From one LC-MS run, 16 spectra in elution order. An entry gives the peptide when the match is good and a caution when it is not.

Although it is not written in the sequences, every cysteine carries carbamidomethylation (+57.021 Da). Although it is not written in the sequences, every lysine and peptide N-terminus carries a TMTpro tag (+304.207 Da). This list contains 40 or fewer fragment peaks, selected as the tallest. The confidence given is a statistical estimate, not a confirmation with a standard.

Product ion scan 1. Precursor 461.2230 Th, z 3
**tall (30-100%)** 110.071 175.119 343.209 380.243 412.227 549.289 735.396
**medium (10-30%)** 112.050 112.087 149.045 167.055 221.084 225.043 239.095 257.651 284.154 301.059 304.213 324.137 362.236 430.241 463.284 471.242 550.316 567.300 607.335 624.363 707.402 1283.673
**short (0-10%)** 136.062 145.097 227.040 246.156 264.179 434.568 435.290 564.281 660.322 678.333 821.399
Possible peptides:
1. GTSGQHS[Phospho]PAR (confidence 99%)
Species: Rattus norvegicus | Order taken from the database: H6-S7
What each peak is: 110.071: imm. H, 112.087: imm. R-NH3, 175.119: y1, 246.156: y2, 324.137: y5 2+, 343.209: y3, 362.236: b1, 412.227: y4-H3PO4, 435.290: a2, 463.284: b2, 471.242: b7-H3PO4 2+, 549.289: y5-H3PO4, 550.316: b3, 607.335: b4, 707.402: a5, 735.396: b5, 821.399: y8-H3PO4

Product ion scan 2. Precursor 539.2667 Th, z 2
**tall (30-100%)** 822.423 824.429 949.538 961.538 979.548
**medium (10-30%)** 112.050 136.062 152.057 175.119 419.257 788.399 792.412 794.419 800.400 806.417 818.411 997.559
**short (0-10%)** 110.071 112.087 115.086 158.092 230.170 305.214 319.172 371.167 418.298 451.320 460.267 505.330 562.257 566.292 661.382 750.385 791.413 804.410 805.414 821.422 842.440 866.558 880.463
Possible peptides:
1. LSSS[Phospho]SGR (confidence 50%)
2. LSS[Phospho]SSGR (confidence 35%)
Species: Rattus norvegicus
What each peak is (first sequence): 112.087: imm. R-NH3, 158.092: y1-NH3, 175.119: y1, 305.214: whole tag, 319.172: y3, 418.298: b1, 505.330: b2, 562.257: y6-H3PO4, 661.382: b4-H3PO4

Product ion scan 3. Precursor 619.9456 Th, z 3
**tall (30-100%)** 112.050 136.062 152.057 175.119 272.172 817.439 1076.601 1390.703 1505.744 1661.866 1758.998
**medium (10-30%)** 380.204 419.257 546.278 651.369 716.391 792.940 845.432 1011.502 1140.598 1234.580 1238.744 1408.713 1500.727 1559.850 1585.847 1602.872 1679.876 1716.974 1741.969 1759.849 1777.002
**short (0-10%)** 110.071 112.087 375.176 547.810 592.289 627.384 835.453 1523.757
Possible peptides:
1. GGPAEEPS[Phospho]PRGS[Phospho]PR (confidence 90%)
Order taken from the database: G1-G2, P3-E5, P7-S8, P9-S12
What each peak is: 112.087: imm. R-NH3, 175.119: y1, 272.172: y2, 375.176: y6 2+, 419.257: b2, 651.369: y6-H3PO4, 716.391: b5, 817.439: a6, 845.432: b6, 1011.502: b8-H3PO4

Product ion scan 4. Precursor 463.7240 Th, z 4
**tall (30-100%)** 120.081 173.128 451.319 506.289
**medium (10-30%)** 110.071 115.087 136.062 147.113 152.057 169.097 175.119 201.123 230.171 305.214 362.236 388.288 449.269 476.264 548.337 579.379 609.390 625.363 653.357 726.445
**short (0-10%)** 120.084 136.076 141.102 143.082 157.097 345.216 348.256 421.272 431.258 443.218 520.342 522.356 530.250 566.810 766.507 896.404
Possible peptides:
1. GSVPAAAAES[Phospho]PSMHR (confidence 95%)
Species: Rattus norvegicus | Order taken from the database: P4-P11, M13-H14
What each peak is: 110.071: imm. H, 175.119: y1, 305.214: whole tag, 362.236: b1, 421.272: a2, 431.258: b2-H2O, 443.218: y3, 449.269: b2, 520.342: a3, 530.250: y4, 548.337: b3, 896.404: y8-H3PO4

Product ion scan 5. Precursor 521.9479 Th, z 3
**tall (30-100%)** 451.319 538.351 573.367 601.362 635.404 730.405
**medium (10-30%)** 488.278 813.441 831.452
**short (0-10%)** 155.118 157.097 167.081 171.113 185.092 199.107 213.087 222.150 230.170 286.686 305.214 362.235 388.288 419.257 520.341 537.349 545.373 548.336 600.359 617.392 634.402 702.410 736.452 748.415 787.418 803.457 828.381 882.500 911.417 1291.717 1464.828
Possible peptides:
1. GGS[Phospho]LETPSK (confidence 99%)
Order taken from the database: S3-E5
What each peak is: 157.097: internal PS-CO, 167.081: internal PS-H2O, 171.113: internal TP-CO, 185.092: internal PS, 199.107: internal TP, 305.214: whole tag, 362.235: b1, 419.257: b2, 451.319: y1, 488.278: b3-H3PO4, 520.341: y2-H2O, 538.351: y2, 601.362: b4-H3PO4, 617.392: y3-H2O, 635.404: y3, 730.405: b5-H3PO4, 736.452: y4, 828.381: b5, 831.452: b6-H3PO4, 911.417: b6-H2O

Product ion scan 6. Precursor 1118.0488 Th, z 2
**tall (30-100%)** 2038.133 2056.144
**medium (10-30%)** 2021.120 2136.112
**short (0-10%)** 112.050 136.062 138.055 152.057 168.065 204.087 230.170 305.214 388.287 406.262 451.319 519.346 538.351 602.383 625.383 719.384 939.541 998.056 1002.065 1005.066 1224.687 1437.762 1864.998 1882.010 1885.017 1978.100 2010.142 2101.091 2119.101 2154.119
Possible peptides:
1. TLT[Phospho]S[Phospho]GSRESNISSK (confidence 45%)
2. TLT[Phospho]SGS[Phospho]RESNISSK (confidence 45%)
What each peak is (first sequence): 305.214: whole tag, 406.262: b1, 451.319: y1, 519.346: b2, 538.351: y2, 602.383: b3-H3PO4, 625.383: y3, 719.384: y11-H3PO4 2+, 939.541: y6, 1224.687: y8, 1437.762: y11-H3PO4

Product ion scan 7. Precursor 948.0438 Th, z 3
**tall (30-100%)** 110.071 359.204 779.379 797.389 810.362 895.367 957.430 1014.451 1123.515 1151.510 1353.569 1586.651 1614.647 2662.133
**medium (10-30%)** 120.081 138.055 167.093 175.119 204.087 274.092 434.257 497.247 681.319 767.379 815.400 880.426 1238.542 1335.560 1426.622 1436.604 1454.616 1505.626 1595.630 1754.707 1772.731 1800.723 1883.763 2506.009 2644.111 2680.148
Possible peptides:
1. ECSEFGHSDTCWM[Oxidation]PGQSS[Phospho]PSR (confidence 85%)
2. ECSEFGHSDTCWM[Oxidation]PGQS[Phospho]SPSR (confidence 15%)
Species: Rattus norvegicus | Order taken from the database: C2-S3, P14-S18, P19-S20
What each peak is (first sequence): 110.071: imm. H, 120.081: imm. F, 175.119: y1, 359.204: y3, 434.257: b1, 681.319: b3, 797.389: y8-H3PO4, 810.362: b4, 895.367: y8, 957.430: b5, 1014.451: b6, 1123.515: a7, 1151.510: b7, 1238.542: b8, 1335.560: b9-H2O, 1353.569: b9, 1426.622: a10, 1436.604: b10-H2O, 1454.616: b10, 1586.651: a11, 1614.647: b11, 1772.731: a12, 1800.723: b12, 1883.763: b13-CH4SO

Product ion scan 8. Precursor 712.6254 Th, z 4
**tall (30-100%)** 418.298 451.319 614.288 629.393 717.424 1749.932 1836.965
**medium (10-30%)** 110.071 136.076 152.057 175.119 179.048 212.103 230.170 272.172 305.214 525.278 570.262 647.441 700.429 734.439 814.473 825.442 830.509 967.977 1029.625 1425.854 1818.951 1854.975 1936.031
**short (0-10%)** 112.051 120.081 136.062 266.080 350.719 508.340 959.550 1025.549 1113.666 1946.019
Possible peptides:
1. IPNANVSGSHRGS[Phospho]VQELSTIQIR (confidence 40%)
2. IPNANVSGS[Phospho]HRGSVQELSTIQIR (confidence 40%)
3. IPNANVS[Phospho]GSHRGSVQELSTIQIR (confidence 10%)
Species: Rattus norvegicus
What each peak is (first sequence): 110.071: imm. H, 175.119: y1, 212.103: internal PN, 305.214: whole tag, 418.298: b1, 629.393: b3, 700.429: b4, 717.424: y6, 814.473: b5, 830.509: y7, 959.550: y8, 967.977: y17 2+, 1025.549: y19-H3PO4 2+, 1749.932: y16-H3PO4, 1836.965: y17-H3PO4, 1936.031: y18-H3PO4

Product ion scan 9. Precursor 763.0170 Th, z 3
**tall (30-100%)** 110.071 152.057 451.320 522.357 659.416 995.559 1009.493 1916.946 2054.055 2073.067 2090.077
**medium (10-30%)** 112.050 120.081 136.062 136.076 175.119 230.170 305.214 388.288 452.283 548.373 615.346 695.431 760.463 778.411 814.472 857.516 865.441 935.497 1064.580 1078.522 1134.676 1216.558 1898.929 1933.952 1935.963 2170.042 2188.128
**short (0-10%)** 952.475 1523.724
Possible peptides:
1. FYYSSGSS[Phospho]S[Phospho]PTHAK (confidence 45%)
2. FYYSSGS[Phospho]SS[Phospho]PTHAK (confidence 40%)
3. FYYSSGS[Phospho]S[Phospho]SPTHAK (confidence 10%)
Species: Rattus norvegicus
What each peak is (first sequence): 110.071: imm. H, 120.081: imm. F, 136.076: imm. Y, 305.214: whole tag, 451.320: y1, 452.283: b1, 522.357: y2, 615.346: b2, 659.416: y3, 760.463: y4, 778.411: b3, 857.516: y5, 865.441: b4, 952.475: b5, 1009.493: b6, 1078.522: b7-H2O

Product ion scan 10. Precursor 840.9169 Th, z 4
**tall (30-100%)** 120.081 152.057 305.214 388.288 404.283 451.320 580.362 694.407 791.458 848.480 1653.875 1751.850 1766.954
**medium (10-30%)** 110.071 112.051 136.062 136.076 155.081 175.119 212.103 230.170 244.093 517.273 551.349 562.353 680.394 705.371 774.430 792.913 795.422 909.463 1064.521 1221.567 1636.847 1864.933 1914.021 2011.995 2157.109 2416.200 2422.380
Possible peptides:
1. VFEDNS[Phospho]NEKLFNEEEGPNEK (confidence 99%)
Species: Rattus norvegicus | Order taken from the database: S6-K9, N12-E15
What each peak is: 120.081: imm. F, 155.081: internal GP, 212.103: internal PN, 244.093: internal NE, 305.214: whole tag, 404.283: b1, 451.320: y1, 551.349: b2, 562.353: y2-H2O, 580.362: y2, 680.394: b3, 694.407: y3, 774.430: y4-NH3, 791.458: y4, 795.422: b4, 848.480: y5, 909.463: b5, 1221.567: b8-H3PO4, 1653.875: b9-H3PO4, 1751.850: b9, 1766.954: b10-H3PO4, 1864.933: b10, 1914.021: b11-H3PO4, 2011.995: b11, 2157.109: b13-H3PO4

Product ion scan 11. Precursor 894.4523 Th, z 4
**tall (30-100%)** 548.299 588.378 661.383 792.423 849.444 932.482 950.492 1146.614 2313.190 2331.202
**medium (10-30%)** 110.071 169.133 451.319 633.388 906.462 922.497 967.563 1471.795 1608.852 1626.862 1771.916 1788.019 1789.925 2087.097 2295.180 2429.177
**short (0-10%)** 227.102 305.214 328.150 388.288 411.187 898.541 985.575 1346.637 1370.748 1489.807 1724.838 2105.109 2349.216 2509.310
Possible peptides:
1. QDIMGTPVPETTLYHTFQQSS[Phospho]LQHK (confidence 85%)
2. QDIMGTPVPETTLYHTFQQS[Phospho]SLQHK (confidence 15%)
Species: Rattus norvegicus | Order taken from the database: Q1-D2, P7-V8, P9-Y14, H15-Q23
What each peak is (first sequence): 110.071: imm. H, 227.102: internal PE, 305.214: whole tag, 328.150: internal PET, 451.319: y1, 548.299: b2, 588.378: y2, 633.388: a3, 661.383: b3, 792.423: b4, 849.444: b5, 898.541: y5-H3PO4, 922.497: a6, 932.482: b6-H2O, 950.492: b6, 985.575: y6-H3PO4, 1146.614: b8, 1489.807: y10-H3PO4, 1626.862: y11-H3PO4, 1724.838: y11, 1789.925: y12-H3PO4, 2105.109: y15-H3PO4, 2331.202: y17-H3PO4, 2429.177: y17

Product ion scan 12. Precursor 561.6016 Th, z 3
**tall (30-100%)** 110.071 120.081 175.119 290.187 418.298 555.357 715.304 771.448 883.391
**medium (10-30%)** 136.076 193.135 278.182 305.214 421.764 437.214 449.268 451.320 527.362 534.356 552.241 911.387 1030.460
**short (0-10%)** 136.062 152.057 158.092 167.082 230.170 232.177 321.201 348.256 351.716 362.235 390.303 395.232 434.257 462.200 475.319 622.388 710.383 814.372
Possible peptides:
1. LHFS[Phospho]VYDFDR (confidence 99%)
Order taken from the database: F8-D9
What each peak is: 110.071: imm. H, 120.081: imm. F, 136.076: imm. Y, 158.092: y1-NH3, 175.119: y1, 278.182: b2 2+, 305.214: whole tag, 351.716: b3 2+, 390.303: a1, 418.298: b1, 437.214: y3, 527.362: a2, 552.241: y4, 555.357: b2, 715.304: y5, 771.448: b4-H3PO4, 814.372: y6, 883.391: y7-H3PO4, 1030.460: y8-H3PO4

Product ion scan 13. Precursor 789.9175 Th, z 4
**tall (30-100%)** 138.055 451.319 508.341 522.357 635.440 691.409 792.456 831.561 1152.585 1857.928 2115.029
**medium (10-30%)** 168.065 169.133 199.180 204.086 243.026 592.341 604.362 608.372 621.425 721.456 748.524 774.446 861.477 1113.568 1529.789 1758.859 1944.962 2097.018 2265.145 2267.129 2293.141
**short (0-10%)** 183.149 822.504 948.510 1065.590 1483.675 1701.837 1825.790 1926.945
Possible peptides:
1. TWVTSSADPVSEHGVSTS[Phospho]PVLLAK (confidence 75%)
2. TWVTSSADPVSEHGVS[Phospho]TSPVLLAK (confidence 10%)
3. TWVTSSADPVSEHGVST[Phospho]SPVLLAK (confidence 10%)
Species: Rattus norvegicus
What each peak is (first sequence): 451.319: y1, 522.357: y2, 592.341: b2, 635.440: y3, 691.409: b3, 748.524: y4, 774.446: b4-H2O, 792.456: b4, 948.510: b6-H2O, 1152.585: b8, 1701.837: b13, 1758.859: b14, 1857.928: b15, 1926.945: b16-H2O, 1944.962: b16, 2115.029: b18-H3PO4

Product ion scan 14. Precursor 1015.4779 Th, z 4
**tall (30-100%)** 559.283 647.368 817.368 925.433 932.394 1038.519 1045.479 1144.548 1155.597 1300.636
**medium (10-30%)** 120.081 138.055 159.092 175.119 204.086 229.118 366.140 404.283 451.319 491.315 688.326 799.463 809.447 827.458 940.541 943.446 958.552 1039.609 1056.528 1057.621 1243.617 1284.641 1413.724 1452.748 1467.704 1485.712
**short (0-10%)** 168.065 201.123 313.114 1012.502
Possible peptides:
1. VSSS[Phospho]PTLVENSLEQSEWGSEDLGVVIDEEPASER (confidence 70%)
2. VSS[Phospho]SPTLVENSLEQSEWGSEDLGVVIDEEPASER (confidence 30%)
Species: Rattus norvegicus
What each peak is (first sequence): 159.092: imm. W, 175.119: y1, 201.123: internal SL, 229.118: internal VE, 404.283: b1, 491.315: b2, 559.283: y5, 647.368: b4-H3PO4, 688.326: y6, 817.368: y7, 925.433: b6-H2O, 932.394: y8, 943.446: b6, 958.552: b7-H3PO4, 1038.519: b7-H2O, 1045.479: y9, 1056.528: b7, 1057.621: b8-H3PO4, 1144.548: y10, 1155.597: b8, 1243.617: y11, 1284.641: b9, 1300.636: y12, 1413.724: y13, 1467.704: b11-H2O, 1485.712: b11

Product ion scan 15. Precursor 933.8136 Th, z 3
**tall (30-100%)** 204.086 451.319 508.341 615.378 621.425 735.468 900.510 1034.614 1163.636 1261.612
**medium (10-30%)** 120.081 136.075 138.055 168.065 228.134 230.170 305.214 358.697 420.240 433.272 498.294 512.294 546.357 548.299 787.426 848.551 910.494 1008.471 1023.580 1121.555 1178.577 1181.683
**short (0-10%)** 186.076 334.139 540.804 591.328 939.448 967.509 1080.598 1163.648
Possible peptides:
1. QLS[Phospho]PES[Phospho]LGTLQFGELNLGK (confidence 98%)
Order taken from the database: S3-E5, S6-Q11, G13-E14
What each peak is: 120.081: imm. F, 228.134: internal LN, 305.214: whole tag, 334.139: internal FGE, 433.272: b1, 451.319: y1, 508.341: y2, 546.357: b2, 615.378: b3-H3PO4, 621.425: y3, 735.468: y4, 848.551: y5, 939.448: b5, 1008.471: b6-H3PO4, 1034.614: y7, 1121.555: b7-H3PO4, 1178.577: b8-H3PO4, 1181.683: y8

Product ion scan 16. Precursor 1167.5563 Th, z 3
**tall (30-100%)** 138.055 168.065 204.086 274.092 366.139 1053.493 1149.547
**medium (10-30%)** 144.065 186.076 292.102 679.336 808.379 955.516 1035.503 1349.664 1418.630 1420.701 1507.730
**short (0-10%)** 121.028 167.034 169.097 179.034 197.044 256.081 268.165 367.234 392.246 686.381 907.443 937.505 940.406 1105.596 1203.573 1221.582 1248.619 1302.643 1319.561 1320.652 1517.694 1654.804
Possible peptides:
1. SPS[Phospho]QSS[Phospho]LPAVVVETFSATVNGAVEGSTTTGR (confidence 35%)
2. SPSQS[Phospho]S[Phospho]LPAVVVETFSATVNGAVEGSTTTGR (confidence 35%)
3. SPS[Phospho]QS[Phospho]SLPAVVVETFSATVNGAVEGSTTTGR (confidence 20%)
4. S[Phospho]PSQSS[Phospho]LPAVVVETFSATVNGAVEGSTTTGR (confidence 5%)
Species: Rattus norvegicus
What each peak is (first sequence): 268.165: internal PAV, 367.234: internal PAVV, 392.246: b1, 679.336: y7, 686.381: b4-H3PO4, 808.379: y8, 907.443: y9, 940.406: b6-H3PO4, 1035.503: y11, 1053.493: b7-H3PO4, 1149.547: y12, 1221.582: b9-H3PO4, 1248.619: y13, 1319.561: b9, 1320.652: b10-H3PO4, 1349.664: y14, 1418.630: b10, 1420.701: y15, 1507.730: y16, 1517.694: b11, 1654.804: y17

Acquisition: Origin (species): Rattus norvegicus. The sample: material: hippocampus; time: young adult (8 weeks old at start); extract: phosphopeptide enrichment; tmt mix: ethanol gavage and water gavage rats; fraction: 10. The proteins underwent trypsin digestion. The measurements were made on Q Exactive HF.